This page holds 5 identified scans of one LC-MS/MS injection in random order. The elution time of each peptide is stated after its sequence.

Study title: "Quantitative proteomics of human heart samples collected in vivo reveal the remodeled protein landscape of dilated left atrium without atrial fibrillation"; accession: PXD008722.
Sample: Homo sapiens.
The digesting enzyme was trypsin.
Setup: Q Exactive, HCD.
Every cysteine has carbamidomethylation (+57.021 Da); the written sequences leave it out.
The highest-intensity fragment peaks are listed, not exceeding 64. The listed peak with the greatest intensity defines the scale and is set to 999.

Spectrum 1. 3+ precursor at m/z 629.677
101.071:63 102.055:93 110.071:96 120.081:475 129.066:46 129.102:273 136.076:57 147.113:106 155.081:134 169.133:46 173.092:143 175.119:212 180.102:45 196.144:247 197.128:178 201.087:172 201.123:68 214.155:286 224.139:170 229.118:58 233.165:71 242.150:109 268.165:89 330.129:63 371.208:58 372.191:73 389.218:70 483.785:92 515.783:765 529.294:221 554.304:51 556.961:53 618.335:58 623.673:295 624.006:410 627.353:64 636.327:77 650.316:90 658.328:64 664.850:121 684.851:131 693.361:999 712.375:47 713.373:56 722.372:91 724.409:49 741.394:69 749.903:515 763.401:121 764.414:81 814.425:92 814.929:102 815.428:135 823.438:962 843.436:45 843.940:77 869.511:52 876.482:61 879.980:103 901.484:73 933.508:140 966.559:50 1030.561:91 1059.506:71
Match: QLFLGGVDRHKQFWR
Probability: 0.99
Ions assigned:
101.071 63 a1
102.055 93 ?
110.071 96 imm H
120.081 475 imm F
129.066 46 ?
129.102 273 ?
136.076 57 ?
147.113 106 ?
155.081 134 ?
169.133 46 ?
173.092 143 ?
175.119 212 y1
180.102 45 ?
196.144 247 ?
197.128 178 ?
201.087 172 ?
201.123 68 ?
214.155 286 a2
224.139 170 b2-H2O
229.118 58 ?
233.165 71 ?
242.150 109 b2
268.165 89 ?
330.129 63 ?
371.208 58 b3-H2O
372.191 73 b3-NH3
389.218 70 b3
483.785 92 ?
515.783 765 ?
529.294 221 y7^2+
554.304 51 ?
556.961 53 ?
618.335 58 ?
623.673 295 prec-H2O^3+
624.006 410 prec-NH3^3+
627.353 64 ?
636.327 77 y4
650.316 90 ?
658.328 64 ?
664.850 121 y10^2+
684.851 131 y11-NH3^2+
693.361 999 y11^2+
712.375 47 ?
713.373 56 ?
722.372 91 ?
724.409 49 ?
741.394 69 y12-NH3^2+
749.903 515 y12^2+
763.401 121 ?
764.414 81 y5
814.425 92 y13-H2O^2+
814.929 102 y13-NH3^2+
815.428 135 y13-NH3^2+ iso1
823.438 962 y13^2+
843.436 45 ?
843.940 77 ?
869.511 52 ?
876.482 61 ?
879.980 103 y14^2+
901.484 73 y6
933.508 140 ?
966.559 50 ?
1030.561 91 ?
1059.506 71 ?
Probably co-isolated: LDPGLIM[Oxidation]EQVK, 2+, precursor 629.84. Ions: y1 147.113, b2 229.118, y5 650.316, y6 763.401, y7 876.482, y8 933.508, y9 1030.561
RT (min): 35.5

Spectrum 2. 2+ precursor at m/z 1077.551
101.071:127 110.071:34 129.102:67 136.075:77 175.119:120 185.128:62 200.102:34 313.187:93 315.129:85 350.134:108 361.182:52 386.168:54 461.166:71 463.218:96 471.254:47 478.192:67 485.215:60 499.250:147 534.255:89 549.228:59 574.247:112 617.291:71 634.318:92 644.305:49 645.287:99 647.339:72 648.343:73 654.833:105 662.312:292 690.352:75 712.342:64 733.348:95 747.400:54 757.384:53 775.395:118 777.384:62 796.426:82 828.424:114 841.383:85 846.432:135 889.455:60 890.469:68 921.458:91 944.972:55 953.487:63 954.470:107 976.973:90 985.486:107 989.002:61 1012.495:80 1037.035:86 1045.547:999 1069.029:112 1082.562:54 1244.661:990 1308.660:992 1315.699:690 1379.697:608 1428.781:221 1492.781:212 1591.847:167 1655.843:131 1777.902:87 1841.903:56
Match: LAQGEYIAPEKIENIYM[Oxidation]R
Probability: 0.99
Ions assigned:
101.071 127 imm Q
110.071 34 ?
129.102 67 ?
136.075 77 imm Y
175.119 120 y1
185.128 62 b2
200.102 34 internal AQ
313.187 93 b3
315.129 85 internal QGE
350.134 108 internal GEY
361.182 52 ?
386.168 54 internal AQGE
461.166 71 ?
463.218 96 internal GEYI
471.254 47 a5
478.192 67 internal QGEY
485.215 60 y3
499.250 147 b5
534.255 89 ?
549.228 59 ?
574.247 112 ?
617.291 71 ?
634.318 92 a6
644.305 49 b6-H2O
645.287 99 b6-NH3
647.339 72 ?
648.343 73 y5-CH4SO
654.833 105 y10^2+
662.312 292 b6
690.352 75 y11^2+
712.342 64 y5
733.348 95 ?
747.400 54 a7
757.384 53 b7-H2O
775.395 118 b7
777.384 62 y6-CH4SO
796.426 82 y13-CH4SO^2+
828.424 114 y13^2+
841.383 85 y6
846.432 135 b8
889.455 60 y15-CH4SO^2+
890.469 68 y7-CH4SO
921.458 91 y15^2+
944.972 55 ?
953.487 63 y16-CH4SO^2+
954.470 107 y7
976.973 90 y16-NH3^2+
985.486 107 y16^2+
989.002 61 ?
1012.495 80 y17-NH3^2+
1037.035 86 ?
1045.547 999 prec-CH4SO^2+
1069.029 112 prec-NH3^2+
1082.562 54 y8
1244.661 990 y10-CH4SO
1308.660 992 y10
1315.699 690 y11-CH4SO
1379.697 608 y11
1428.781 221 y12-CH4SO
1492.781 212 y12
1591.847 167 y13-CH4SO
1655.843 131 y13
1777.902 87 y15-CH4SO
1841.903 56 y15
RT (min): 42.8

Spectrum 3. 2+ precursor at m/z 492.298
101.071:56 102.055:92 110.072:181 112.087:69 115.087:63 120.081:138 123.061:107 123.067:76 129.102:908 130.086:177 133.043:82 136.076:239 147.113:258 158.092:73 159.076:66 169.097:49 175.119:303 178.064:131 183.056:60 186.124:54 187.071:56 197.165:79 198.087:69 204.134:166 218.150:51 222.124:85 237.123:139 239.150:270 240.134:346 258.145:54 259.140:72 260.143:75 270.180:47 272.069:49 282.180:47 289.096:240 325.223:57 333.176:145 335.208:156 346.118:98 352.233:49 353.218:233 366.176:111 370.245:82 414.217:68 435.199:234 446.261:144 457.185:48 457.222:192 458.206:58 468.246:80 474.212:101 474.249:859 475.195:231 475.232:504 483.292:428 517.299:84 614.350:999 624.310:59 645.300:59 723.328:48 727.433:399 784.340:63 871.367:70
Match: QKLPALGEK
Probability: 0.99
Ions assigned:
101.071 56 a1
102.055 92 imm E
110.072 181 ?
112.087 69 ?
115.087 63 ?
120.081 138 ?
123.061 107 ?
123.067 76 ?
129.102 908 y1-H2O
130.086 177 y1-NH3
133.043 82 ?
136.076 239 ?
147.113 258 y1
158.092 73 ?
159.076 66 ?
169.097 49 ?
175.119 303 ?
178.064 131 ?
183.056 60 ?
186.124 54 ?
187.071 56 ?
197.165 79 ?
198.087 69 ?
204.134 166 ?
218.150 51 ?
222.124 85 ?
237.123 139 ?
239.150 270 b2-H2O
240.134 346 b2-NH3
258.145 54 y2-H2O
259.140 72 ?
260.143 75 ?
270.180 47 ?
272.069 49 ?
282.180 47 internal LPA
289.096 240 ?
325.223 57 ?
333.176 145 y3
335.208 156 ?
346.118 98 ?
352.233 49 b3-H2O
353.218 233 b3-NH3
366.176 111 ?
370.245 82 b3
414.217 68 ?
435.199 234 ?
446.261 144 y4
457.185 48 ?
457.222 192 ?
458.206 58 ?
468.246 80 internal PALGE
474.212 101 ?
474.249 859 ?
475.195 231 ?
475.232 504 ?
483.292 428 prec-H2O^2+
517.299 84 y5
614.350 999 y6
624.310 59 ?
645.300 59 ?
723.328 48 ?
727.433 399 y7
784.340 63 ?
871.367 70 ?
RT (min): 17.7

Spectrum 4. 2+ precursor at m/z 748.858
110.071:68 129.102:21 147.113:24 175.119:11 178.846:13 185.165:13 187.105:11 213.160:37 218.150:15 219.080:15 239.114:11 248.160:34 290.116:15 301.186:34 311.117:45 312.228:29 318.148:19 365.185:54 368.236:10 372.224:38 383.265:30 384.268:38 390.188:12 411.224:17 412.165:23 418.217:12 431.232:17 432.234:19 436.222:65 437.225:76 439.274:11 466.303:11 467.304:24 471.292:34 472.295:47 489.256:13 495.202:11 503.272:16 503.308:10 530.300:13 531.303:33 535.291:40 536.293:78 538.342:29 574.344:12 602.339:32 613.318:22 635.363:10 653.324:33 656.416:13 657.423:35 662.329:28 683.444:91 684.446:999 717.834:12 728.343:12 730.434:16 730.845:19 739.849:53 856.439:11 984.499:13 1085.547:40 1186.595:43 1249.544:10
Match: [Acetyl]-MHTTQKDTTYTK
Probability: 0.99
Ions assigned:
110.071 68 imm H
129.102 21 y1-H2O
147.113 24 y1
175.119 11 ?
178.846 13 ?
185.165 13 ?
187.105 11 ?
213.160 37 ?
218.150 15 ?
219.080 15 ?
239.114 11 ?
248.160 34 y2
290.116 15 ?
301.186 34 ?
311.117 45 b2
312.228 29 ?
318.148 19 ?
365.185 54 ?
368.236 10 ?
372.224 38 ?
383.265 30 ?
384.268 38 ?
390.188 12 ?
411.224 17 y3
412.165 23 b3
418.217 12 ?
431.232 17 ?
432.234 19 ?
436.222 65 ?
437.225 76 ?
439.274 11 ?
466.303 11 ?
467.304 24 ?
471.292 34 ?
472.295 47 ?
489.256 13 ?
495.202 11 b4-H2O
503.272 16 ?
503.308 10 ?
530.300 13 ?
531.303 33 ?
535.291 40 ?
536.293 78 ?
538.342 29 ?
574.344 12 ?
602.339 32 ?
613.318 22 y5
635.363 10 ?
653.324 33 y11-H2O^2+
656.416 13 ?
657.423 35 ?
662.329 28 y11^2+
683.444 91 ?
684.446 999 ?
717.834 12 ?
728.343 12 y6
730.434 16 ?
730.845 19 ?
739.849 53 prec-H2O^2+
856.439 11 y7
984.499 13 y8
1085.547 40 y9
1186.595 43 y10
1249.544 10 b10
RT (min): 12.1

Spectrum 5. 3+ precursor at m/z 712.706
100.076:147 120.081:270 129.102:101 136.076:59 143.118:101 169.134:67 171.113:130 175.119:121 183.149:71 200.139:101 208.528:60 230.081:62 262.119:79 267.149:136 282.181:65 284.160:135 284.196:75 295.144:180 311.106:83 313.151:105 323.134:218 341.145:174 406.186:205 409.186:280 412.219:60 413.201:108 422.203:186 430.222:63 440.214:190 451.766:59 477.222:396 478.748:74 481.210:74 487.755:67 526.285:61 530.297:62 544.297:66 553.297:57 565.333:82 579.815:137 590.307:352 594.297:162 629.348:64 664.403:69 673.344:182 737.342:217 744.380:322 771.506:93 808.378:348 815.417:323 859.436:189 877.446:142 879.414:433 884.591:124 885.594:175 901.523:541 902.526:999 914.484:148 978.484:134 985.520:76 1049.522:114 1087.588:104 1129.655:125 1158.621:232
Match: VAIYM[Oxidation]PVSPLAVAAM[Oxidation]LACAR
Probability: 0.99
Ions assigned:
100.076 147 ?
120.081 270 ?
129.102 101 ?
136.076 59 imm Y
143.118 101 a2
169.134 67 ?
171.113 130 b2
175.119 121 y1
183.149 71 ?
200.139 101 ?
208.528 60 ?
230.081 62 ?
262.119 79 ?
267.149 136 ?
282.181 65 internal PLA
284.160 135 internal PVS
284.196 75 b3
295.144 180 ?
311.106 83 ?
313.151 105 ?
323.134 218 ?
341.145 174 ?
406.186 205 y3
409.186 280 ?
412.219 60 ?
413.201 108 ?
422.203 186 ?
430.222 63 ?
440.214 190 y8^2+
451.766 59 ?
477.222 396 y4
478.748 74 ?
481.210 74 ?
487.755 67 ?
526.285 61 ?
530.297 62 b5-CH4SO
544.297 66 ?
553.297 57 ?
565.333 82 internal PVSPLA
579.815 137 ?
590.307 352 y5
594.297 162 b5
629.348 64 ?
664.403 69 ?
673.344 182 y6-CH4SO
737.342 217 y6
744.380 322 y7-CH4SO
771.506 93 ?
808.378 348 y7
815.417 323 y8-CH4SO
859.436 189 b8-H2O
877.446 142 b8
879.414 433 y8
884.591 124 ?
885.594 175 ?
901.523 541 ?
902.526 999 ?
914.484 148 y9-CH4SO
978.484 134 y9
985.520 76 y10-CH4SO
1049.522 114 y10
1087.588 104 b10
1129.655 125 ?
1158.621 232 b11
RT (min): 56.6